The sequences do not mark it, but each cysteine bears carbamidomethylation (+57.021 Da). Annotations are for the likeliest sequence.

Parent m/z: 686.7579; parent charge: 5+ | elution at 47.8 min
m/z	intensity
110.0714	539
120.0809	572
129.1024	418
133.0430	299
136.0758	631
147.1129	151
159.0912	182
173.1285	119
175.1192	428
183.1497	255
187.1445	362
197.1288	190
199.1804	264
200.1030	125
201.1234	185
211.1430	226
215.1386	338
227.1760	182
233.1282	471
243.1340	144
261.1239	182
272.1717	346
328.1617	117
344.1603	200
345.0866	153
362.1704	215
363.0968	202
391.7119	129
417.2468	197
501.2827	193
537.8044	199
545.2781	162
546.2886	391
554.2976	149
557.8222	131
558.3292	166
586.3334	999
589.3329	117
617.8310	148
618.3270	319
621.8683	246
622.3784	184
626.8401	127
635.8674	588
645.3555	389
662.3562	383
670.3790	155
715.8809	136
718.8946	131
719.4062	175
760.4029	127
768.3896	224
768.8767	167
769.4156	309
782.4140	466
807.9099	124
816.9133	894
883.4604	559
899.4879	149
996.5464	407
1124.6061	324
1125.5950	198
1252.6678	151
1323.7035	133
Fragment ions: 175.12 = y1, 417.25 = y3, 546.29 = y4, 645.36 = y5, 782.41 = y6, 391.71 = y6^2, 883.46 = y7, 996.55 = y8, 1124.61 = y9, 1252.67 = y10, 626.84 = y10^2, 1323.70 = y11, 662.36 = y11^2, 718.89 = y12^2, 769.42 = y13^2, 899.49 = y15^2, 501.28 = b9^2, 557.82 = b10^2, 586.33 = b11^2, 635.87 = b12^2, 715.88 = b13^2, 816.91 = b15^2, 554.30 = y9-NH3^2, 617.83 = y10-H2O^2, 618.33 = y10-NH3^2, 807.91 = b15-H2O^2, 173.13 = SI-CO internal, 187.14 = TL-CO internal, 197.13 = TL-H2O internal, 199.18 = LL-CO internal, 200.10 = AQ internal, 201.12 = SI internal, 215.14 = TL internal, 227.18 = LL internal, 233.13 = PY-CO internal, 243.13 = EL internal, 261.12 = PY internal, 328.16 = AQQ internal, 344.16 = PYT-H2O internal, 345.09 = CSD-H2O internal, 362.17 = PYT internal, 363.10 = CSD internal, 110.07 = imm. H, 133.04 = imm. C(cam), 136.08 = imm. Y, 558.33 = b10^2 isotope
Leading candidate: PPASIHRELLGVCSDPYTLAQQLTHVELER
Confidence in the match: near certain
Modifications: only the fixed ones
Formula: C150H241N43O47S
Theoretical neutral mass: 3428.7511 Da
Cleavages seen: 18 of 29
Order not fixed by the main ion series: P1-L9, S14-D15, P16-Y17, L28-E29

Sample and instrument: Sample conditions: run type: standard. Fragmentation technique: HCD. Sample: chemically synthesised peptides.